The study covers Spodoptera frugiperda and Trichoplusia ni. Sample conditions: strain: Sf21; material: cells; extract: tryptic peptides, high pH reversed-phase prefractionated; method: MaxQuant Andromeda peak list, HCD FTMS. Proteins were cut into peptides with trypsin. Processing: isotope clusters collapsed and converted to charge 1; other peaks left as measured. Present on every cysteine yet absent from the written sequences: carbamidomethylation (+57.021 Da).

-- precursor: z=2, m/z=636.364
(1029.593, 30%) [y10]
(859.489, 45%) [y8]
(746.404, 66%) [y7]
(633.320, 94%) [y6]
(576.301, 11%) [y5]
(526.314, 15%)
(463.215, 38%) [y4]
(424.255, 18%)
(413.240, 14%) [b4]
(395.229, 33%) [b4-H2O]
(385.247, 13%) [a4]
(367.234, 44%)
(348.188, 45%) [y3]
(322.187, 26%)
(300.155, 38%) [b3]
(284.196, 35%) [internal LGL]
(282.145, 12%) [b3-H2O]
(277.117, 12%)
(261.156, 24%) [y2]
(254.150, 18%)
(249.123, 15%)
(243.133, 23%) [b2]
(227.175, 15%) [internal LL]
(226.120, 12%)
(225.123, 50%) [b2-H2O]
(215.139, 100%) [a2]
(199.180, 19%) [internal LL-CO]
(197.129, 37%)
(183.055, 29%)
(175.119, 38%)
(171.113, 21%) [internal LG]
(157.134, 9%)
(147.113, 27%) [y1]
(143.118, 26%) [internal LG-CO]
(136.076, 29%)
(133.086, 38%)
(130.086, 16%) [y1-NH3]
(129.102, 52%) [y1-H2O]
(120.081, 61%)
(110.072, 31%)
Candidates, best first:
- ELGLLLGIDSNK (confident, 99%)
Formula: C56H98N14O19 | Theoretical neutral mass: 1270.7133 Da | Matched intensity: 66% | Cleavages seen: 10 of 11 | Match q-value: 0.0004 | Order not fixed by the main ion series: E1-L2